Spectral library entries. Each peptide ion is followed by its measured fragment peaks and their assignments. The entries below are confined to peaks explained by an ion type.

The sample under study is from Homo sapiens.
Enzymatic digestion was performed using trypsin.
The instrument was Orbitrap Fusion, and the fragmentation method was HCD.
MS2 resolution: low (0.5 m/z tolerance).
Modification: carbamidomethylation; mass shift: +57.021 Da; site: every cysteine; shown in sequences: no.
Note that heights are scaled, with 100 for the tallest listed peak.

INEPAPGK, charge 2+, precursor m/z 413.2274
129.21,5.1 = y(1)-H2O
147.20,7.1 = y(1)
186.20,2.4 = y(2)-H2O
200.24,5.1 = a(2)
204.21,11.6 = y(2)
211.17,9.6 = b(2)-NH3
228.19,18.3 = b(2)
235.21,2.8 = y(5)^2+
283.27,8.2 = y(3)-H2O
301.26,100.0 = y(3)
340.14,5.6 = b(3)-NH3
357.25,3.3 = b(3)
372.28,12.8 = y(4)
373.27,3.0 = y(4) 13C
469.35,37.3 = y(5)
470.34,10.4 = y(5) 13C
580.38,15.4 = y(6)-H2O
598.40,6.2 = y(6)
599.40,2.1 = y(6) 13C
695.40,9.4 = y(7)-NH3
696.33,4.7 = y(7)-NH3 13C
712.45,18.7 = y(7)
713.44,8.9 = y(7) 13C
Match confidence: 0.99

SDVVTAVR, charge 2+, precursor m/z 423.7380
157.08,23.5 = y(1)-H2O
175.20,43.9 = y(1)
185.20,3.9 = b(2)-H2O
203.13,34.5 = b(2)
256.22,6.3 = y(2)-H2O
257.24,14.3 = y(2)-NH3
302.19,15.9 = b(3)
328.25,7.5 = y(3)-NH3
345.25,21.0 = y(3)
429.32,6.1 = y(4)-NH3
446.37,90.3 = y(4)
447.40,23.9 = y(4) 13C
527.46,7.9 = y(5)-H2O
545.45,100.0 = y(5)
546.40,31.7 = y(5) 13C
627.44,4.4 = y(6)-NH3
644.44,38.8 = y(6)
645.41,19.3 = y(6) 13C
759.46,8.1 = y(7)
Match confidence: 0.99